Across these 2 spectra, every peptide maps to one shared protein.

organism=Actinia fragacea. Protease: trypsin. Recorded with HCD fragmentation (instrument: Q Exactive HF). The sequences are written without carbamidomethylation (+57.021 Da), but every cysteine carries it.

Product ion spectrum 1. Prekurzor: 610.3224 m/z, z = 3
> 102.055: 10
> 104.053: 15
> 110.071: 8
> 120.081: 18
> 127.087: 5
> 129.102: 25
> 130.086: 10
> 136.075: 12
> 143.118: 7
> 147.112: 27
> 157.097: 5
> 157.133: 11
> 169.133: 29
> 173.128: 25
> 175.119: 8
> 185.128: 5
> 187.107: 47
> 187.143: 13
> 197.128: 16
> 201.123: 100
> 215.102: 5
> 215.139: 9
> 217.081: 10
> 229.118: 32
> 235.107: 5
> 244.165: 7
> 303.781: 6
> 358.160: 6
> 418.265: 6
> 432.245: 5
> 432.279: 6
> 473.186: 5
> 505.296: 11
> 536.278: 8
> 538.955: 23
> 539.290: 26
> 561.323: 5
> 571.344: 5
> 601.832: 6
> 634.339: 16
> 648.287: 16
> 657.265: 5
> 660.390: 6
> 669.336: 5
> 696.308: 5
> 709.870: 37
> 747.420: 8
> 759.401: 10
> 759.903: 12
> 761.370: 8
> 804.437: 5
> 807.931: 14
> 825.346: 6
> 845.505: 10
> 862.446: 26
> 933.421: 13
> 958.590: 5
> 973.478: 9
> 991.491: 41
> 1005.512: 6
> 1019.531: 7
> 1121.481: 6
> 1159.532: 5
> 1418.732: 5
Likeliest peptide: DVPVSEDELGKVETAIK
Match probability: 99%
Competing matches: n/a
Explained peaks: y_1 147.112, y_4 432.279, y_5 561.323, y_6 660.390, y_8 845.505, y_9 958.590, y_11²⁺ 601.832, y_13 1418.732, y_13²⁺ 709.870, y_14²⁺ 759.401, y_15²⁺ 807.931, y_15³⁺ 538.955, b_2 215.102, y_1-H2O 129.102, y_1-NH3 130.086, a_2 187.107, int DEL 358.160, imm. E 102.055, y_15³⁺ 13C 539.290, y_14²⁺ 13C 759.903

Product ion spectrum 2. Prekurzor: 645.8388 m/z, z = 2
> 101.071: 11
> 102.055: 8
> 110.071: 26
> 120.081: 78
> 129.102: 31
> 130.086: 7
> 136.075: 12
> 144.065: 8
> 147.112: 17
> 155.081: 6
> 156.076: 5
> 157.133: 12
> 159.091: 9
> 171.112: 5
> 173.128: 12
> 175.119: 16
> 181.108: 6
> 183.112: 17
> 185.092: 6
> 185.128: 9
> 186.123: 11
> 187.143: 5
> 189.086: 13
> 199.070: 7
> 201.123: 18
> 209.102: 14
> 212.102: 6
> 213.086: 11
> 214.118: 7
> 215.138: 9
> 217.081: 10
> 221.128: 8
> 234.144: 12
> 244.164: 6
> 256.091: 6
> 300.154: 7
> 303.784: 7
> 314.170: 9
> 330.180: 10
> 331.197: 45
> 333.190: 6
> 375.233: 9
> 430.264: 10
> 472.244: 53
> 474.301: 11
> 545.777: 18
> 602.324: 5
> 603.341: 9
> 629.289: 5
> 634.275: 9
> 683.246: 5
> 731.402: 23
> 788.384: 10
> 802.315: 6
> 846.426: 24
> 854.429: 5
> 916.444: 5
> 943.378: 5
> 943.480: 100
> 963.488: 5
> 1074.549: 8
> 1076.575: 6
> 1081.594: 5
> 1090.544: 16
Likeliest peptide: VTFPDQEVTVR
Match probability: 99%
Competing matches: n/a
Explained peaks: y_1 175.119, y_3 375.233, y_4 474.301, y_5 603.341, y_6 731.402, y_7 846.426, y_8 943.480, y_8²⁺ 472.244, y_9 1090.544, y_9²⁺ 545.777, b_2 201.123, b_8 916.444, b_2-H2O 183.112, b_3-H2O 330.180, a_2 173.128, int PD-CO 185.092, int PD 213.086, imm. Q 101.071, imm. E 102.055, imm. F 120.081

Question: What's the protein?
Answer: Nesprin-1-like (LOC116308019, A0A6P8J3K3, Actinia tenebrosa).